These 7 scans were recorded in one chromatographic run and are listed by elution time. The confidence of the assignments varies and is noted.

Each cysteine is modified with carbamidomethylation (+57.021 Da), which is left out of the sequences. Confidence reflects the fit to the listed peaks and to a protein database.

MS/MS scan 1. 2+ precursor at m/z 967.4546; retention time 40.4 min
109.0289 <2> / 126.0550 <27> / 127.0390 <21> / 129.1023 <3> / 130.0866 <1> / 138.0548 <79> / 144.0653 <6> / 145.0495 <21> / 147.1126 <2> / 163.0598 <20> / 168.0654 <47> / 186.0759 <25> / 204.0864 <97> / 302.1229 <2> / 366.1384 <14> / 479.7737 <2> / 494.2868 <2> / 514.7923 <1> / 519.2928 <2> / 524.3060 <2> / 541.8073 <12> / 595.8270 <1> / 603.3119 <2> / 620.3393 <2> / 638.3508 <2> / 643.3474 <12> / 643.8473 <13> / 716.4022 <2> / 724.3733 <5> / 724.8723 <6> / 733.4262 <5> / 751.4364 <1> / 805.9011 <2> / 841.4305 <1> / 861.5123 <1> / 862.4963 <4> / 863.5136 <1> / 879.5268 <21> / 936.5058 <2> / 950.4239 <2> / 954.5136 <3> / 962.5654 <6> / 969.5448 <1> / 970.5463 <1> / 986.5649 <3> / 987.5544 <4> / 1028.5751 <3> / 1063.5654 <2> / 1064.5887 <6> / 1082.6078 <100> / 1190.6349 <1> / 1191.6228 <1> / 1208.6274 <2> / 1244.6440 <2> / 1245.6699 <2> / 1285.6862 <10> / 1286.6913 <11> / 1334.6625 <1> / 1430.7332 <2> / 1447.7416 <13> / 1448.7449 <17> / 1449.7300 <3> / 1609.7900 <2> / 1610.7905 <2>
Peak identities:
| m/z | ion |
|---|---|
| 129.1023 | y_1-H2O |
| 130.0866 | y_1-NH3 |
| 138.0548 | HexNAc fragment oxonium |
| 144.0653 | HexNAc fragment oxonium |
| 147.1126 | y_1 |
| 168.0654 | HexNAc-2H2O oxonium |
| 186.0759 | HexNAc-H2O oxonium |
| 204.0864 | HexNAc oxonium |
| 366.1384 | HexHexNAc oxonium |
| 519.2928 | b_4 |
| 524.3060 | y_4 |
| 541.8073 | Y1++ |
| 603.3119 | b_5-NH3 |
| 620.3393 | b_5 |
| 638.3508 | y_5 |
| 643.3474 | Y2++ |
| 643.8473 | Y2++ 13C |
| 716.4022 | b_6-NH3 |
| 724.3733 | Y3++ |
| 724.8723 | Y3++ 13C |
| 733.4262 | b_6 |
| 751.4364 | y_6 |
| 879.5268 | Y0 |
| 1082.6078 | Y1 |
| 1285.6862 | Y2 |
| 1286.6913 | Y2 13C |
| 1447.7416 | Y3 |
| 1448.7449 | Y3 13C |
| 1609.7900 | Y4 |
| 1610.7905 | Y4 13C |
Proposed sequence: KLN(+1054.37)YTLK (confidence 0.90)
Modified residues: an N-glycan of composition HexNAc2Hex4 on N3
Intensity explained: 77%

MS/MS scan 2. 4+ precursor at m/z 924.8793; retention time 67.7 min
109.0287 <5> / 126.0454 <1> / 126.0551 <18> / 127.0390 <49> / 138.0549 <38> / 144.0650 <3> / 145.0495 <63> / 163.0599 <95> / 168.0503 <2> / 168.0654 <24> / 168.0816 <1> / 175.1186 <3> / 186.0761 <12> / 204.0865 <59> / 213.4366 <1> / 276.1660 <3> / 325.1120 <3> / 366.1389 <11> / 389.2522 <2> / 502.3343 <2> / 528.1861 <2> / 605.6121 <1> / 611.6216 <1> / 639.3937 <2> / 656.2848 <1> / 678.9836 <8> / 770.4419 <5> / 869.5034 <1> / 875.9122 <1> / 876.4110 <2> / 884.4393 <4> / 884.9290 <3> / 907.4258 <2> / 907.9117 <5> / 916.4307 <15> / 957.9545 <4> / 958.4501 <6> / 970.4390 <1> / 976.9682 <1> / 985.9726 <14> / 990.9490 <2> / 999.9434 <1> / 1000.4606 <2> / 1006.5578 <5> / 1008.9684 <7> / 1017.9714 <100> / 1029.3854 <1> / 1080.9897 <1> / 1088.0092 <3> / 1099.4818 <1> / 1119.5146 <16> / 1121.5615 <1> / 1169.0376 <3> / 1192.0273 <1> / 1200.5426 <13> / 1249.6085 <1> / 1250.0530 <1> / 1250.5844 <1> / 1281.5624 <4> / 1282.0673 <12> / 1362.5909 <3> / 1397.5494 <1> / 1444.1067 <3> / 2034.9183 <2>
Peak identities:
| m/z | ion |
|---|---|
| 138.0549 | HexNAc fragment oxonium |
| 144.0650 | HexNAc fragment oxonium |
| 168.0654 | HexNAc-2H2O oxonium |
| 175.1186 | y_1 |
| 186.0761 | HexNAc-H2O oxonium |
| 204.0865 | HexNAc oxonium |
| 276.1660 | y_2 |
| 366.1389 | HexHexNAc oxonium |
| 389.2522 | y_3 |
| 502.3343 | y_4 |
| 528.1861 | Hex2HexNAc oxonium |
| 639.3937 | y_5 |
| 678.9836 | Y1+++ |
| 770.4419 | y_6 |
| 869.5034 | y_7 |
| 916.4307 | Y0++ |
| 1006.5578 | y_8 |
| 1017.9714 | Y1++ |
| 1119.5146 | Y2++ |
| 1200.5426 | Y3++ |
| 1281.5624 | Y4++ |
| 1282.0673 | Y4++ 13C |
| 1362.5909 | Y5++ |
| 2034.9183 | Y1 |
Proposed sequence: YGN(+1864.63)M(+15.99)TQDHVMHLLTR (confidence 0.90)
Modified residues: an N-glycan of composition HexNAc2Hex9 on N3 and oxidation on M4
Intensity explained: 52%

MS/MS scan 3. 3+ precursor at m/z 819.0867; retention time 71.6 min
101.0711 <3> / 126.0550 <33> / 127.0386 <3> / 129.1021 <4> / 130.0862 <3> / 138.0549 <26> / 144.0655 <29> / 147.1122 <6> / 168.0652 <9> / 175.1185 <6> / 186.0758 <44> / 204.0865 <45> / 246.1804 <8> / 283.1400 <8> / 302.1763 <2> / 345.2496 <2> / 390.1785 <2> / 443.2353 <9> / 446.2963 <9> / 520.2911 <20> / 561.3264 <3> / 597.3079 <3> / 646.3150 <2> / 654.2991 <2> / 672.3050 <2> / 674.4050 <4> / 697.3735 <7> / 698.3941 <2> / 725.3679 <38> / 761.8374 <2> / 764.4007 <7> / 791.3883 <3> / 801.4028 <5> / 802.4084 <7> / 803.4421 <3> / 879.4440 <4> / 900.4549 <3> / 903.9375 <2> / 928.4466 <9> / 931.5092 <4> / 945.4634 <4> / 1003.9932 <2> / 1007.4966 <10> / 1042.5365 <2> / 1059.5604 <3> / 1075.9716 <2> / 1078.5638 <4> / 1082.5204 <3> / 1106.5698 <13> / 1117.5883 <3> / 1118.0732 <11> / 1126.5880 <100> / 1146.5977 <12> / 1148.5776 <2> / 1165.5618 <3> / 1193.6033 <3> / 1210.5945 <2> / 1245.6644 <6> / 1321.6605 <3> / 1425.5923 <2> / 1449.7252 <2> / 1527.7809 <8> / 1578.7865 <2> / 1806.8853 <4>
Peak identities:
| m/z | ion |
|---|---|
| 101.0711 | Imm-Q |
| 129.1021 | y_1-H2O |
| 130.0862 | y_1-NH3 |
| 138.0549 | HexNAc fragment oxonium |
| 144.0655 | HexNAc fragment oxonium |
| 147.1122 | y_1 |
| 168.0652 | HexNAc-2H2O oxonium |
| 186.0758 | HexNAc-H2O oxonium |
| 204.0865 | HexNAc oxonium |
| 246.1804 | y_2 |
| 283.1400 | internal PGQ |
| 345.2496 | y_3 |
| 443.2353 | b_5 |
| 446.2963 | y_4 |
| 561.3264 | y_5 |
| 597.3079 | b_7 |
| 674.4050 | y_6 |
| 697.3735 | a_8 |
| 725.3679 | b_8 |
| 764.4007 | y_14++ |
| 803.4421 | y_7 |
| 879.4440 | b_10 |
| 903.9375 | b_18++ |
| 931.5092 | y_8 |
| 945.4634 | b_19-H2O++ |
| 1003.9932 | b_20++ |
| 1007.4966 | b_11 |
| 1042.5365 | y_9-NH3 |
| 1059.5604 | y_9 |
| 1106.5698 | b_12 |
| 1126.5880 | Y0++ |
| 1146.5977 | y_10 |
| 1193.6033 | b_13 |
| 1245.6644 | y_11 |
| 1321.6605 | b_14 |
| 1449.7252 | b_15 |
| 1527.7809 | y_14 |
| 1806.8853 | b_18 |
Proposed sequence: RGAGTPGQPGQVSQQELDTVVK, carrying O-linked sugar of composition HexNAc1 (+203.079 Da) at an undetermined site (confidence 0.90)

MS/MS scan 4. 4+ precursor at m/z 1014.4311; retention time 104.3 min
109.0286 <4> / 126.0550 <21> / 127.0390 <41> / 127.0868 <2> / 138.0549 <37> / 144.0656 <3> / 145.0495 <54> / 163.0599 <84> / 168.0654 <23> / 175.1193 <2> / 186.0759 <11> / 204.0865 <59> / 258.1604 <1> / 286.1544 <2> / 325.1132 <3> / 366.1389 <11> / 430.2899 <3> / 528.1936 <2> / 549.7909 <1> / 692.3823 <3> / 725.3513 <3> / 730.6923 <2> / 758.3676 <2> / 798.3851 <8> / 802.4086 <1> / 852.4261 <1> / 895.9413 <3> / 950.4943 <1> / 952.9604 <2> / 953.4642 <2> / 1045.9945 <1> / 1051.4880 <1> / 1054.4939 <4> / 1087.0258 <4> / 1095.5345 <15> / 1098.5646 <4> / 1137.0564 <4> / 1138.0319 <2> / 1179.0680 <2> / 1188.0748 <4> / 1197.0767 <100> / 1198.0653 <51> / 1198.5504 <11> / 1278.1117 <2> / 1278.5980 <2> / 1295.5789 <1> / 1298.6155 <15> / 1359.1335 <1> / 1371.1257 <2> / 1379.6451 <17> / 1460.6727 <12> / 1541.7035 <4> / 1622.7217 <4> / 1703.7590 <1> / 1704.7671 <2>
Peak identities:
| m/z | ion |
|---|---|
| 138.0549 | HexNAc fragment oxonium |
| 144.0656 | HexNAc fragment oxonium |
| 168.0654 | HexNAc-2H2O oxonium |
| 175.1193 | y_1 |
| 186.0759 | HexNAc-H2O oxonium |
| 204.0865 | HexNAc oxonium |
| 258.1604 | a_2 |
| 286.1544 | b_2 |
| 366.1389 | HexHexNAc oxonium |
| 430.2899 | y_3 |
| 528.1936 | Hex2HexNAc oxonium |
| 549.7909 | y_8++ |
| 692.3823 | y_5 |
| 730.6923 | Y0+++ |
| 798.3851 | Y1+++ |
| 852.4261 | y_13++ |
| 895.9413 | y_14++ |
| 952.9604 | y_15++ |
| 953.4642 | y_15++ 13C |
| 1045.9945 | y_16++ |
| 1095.5345 | Y0++ |
| 1098.5646 | y_8 |
| 1197.0767 | Y1++ |
| 1298.6155 | Y2++ |
| 1379.6451 | Y3++ |
| 1460.6727 | Y4++ |
| 1541.7035 | Y5++ |
Proposed sequence: VWN(+1864.63)STFIEDYKDFDRVR (confidence 0.90)
Modified residues: an N-glycan of composition HexNAc2Hex9 on N3
Intensity explained: 52%

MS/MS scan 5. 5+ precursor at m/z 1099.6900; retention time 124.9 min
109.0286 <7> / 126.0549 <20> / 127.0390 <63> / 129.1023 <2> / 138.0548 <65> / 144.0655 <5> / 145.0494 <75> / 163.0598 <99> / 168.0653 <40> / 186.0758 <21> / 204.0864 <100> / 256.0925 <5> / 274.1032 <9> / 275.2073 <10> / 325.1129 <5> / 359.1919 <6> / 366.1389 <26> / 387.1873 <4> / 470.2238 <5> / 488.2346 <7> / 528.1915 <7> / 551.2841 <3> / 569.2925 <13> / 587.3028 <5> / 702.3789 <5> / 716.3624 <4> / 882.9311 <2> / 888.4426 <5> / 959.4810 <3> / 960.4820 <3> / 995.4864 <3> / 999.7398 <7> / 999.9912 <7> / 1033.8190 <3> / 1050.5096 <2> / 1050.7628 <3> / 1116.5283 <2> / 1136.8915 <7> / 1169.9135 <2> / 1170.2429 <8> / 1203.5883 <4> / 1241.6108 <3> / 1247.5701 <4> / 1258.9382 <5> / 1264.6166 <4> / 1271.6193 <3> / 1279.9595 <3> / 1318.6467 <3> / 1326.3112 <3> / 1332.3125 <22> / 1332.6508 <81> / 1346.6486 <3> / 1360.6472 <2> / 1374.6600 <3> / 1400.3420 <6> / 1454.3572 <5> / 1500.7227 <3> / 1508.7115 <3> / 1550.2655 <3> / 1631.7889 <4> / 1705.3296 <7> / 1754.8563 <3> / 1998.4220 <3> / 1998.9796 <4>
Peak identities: nothing assigned
Proposed sequence: no confident match

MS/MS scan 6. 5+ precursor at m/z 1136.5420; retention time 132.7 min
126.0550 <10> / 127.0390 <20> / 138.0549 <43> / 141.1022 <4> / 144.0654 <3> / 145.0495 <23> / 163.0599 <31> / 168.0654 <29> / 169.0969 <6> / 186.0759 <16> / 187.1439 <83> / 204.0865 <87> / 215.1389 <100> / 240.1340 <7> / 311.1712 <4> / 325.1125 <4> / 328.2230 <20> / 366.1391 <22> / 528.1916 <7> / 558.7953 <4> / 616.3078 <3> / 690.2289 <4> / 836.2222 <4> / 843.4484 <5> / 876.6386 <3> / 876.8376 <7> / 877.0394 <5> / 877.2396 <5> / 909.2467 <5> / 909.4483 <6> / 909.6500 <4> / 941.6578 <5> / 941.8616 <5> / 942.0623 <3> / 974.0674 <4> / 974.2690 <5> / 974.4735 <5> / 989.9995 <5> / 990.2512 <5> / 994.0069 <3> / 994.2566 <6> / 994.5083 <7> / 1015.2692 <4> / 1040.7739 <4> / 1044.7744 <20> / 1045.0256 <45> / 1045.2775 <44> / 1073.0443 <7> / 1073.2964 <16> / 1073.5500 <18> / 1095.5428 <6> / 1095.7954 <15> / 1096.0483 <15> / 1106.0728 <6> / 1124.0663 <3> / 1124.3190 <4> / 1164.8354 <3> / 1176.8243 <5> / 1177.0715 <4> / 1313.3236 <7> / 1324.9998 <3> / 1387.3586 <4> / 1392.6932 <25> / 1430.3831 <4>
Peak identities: nothing assigned
Proposed sequence: no reliable match

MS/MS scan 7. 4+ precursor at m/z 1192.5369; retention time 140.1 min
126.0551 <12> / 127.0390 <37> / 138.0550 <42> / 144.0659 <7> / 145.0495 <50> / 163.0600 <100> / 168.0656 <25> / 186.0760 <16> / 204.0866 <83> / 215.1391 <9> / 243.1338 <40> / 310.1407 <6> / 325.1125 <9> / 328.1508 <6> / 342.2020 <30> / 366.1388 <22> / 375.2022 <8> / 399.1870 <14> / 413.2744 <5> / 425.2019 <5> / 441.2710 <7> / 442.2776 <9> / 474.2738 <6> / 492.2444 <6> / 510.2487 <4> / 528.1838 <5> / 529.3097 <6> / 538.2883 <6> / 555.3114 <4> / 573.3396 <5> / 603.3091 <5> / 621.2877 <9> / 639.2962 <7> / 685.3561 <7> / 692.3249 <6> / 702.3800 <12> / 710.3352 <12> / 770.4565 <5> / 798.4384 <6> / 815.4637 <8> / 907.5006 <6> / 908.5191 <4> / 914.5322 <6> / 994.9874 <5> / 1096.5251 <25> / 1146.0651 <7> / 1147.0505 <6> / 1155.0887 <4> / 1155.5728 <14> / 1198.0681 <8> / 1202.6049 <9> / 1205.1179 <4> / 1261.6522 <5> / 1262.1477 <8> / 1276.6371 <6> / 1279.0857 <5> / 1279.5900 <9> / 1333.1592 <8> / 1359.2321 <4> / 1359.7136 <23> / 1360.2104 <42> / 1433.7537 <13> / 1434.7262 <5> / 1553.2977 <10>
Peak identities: nothing assigned
Proposed sequence: no reliable match

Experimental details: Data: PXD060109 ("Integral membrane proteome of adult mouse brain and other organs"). In terms of species, the sample is from Mus musculus. Recorded for this sample: genotype: wild type; material: intestine; extract: integral membrane fraction (carbonate-extracted); time: adult. Protein cleavage by trypsin.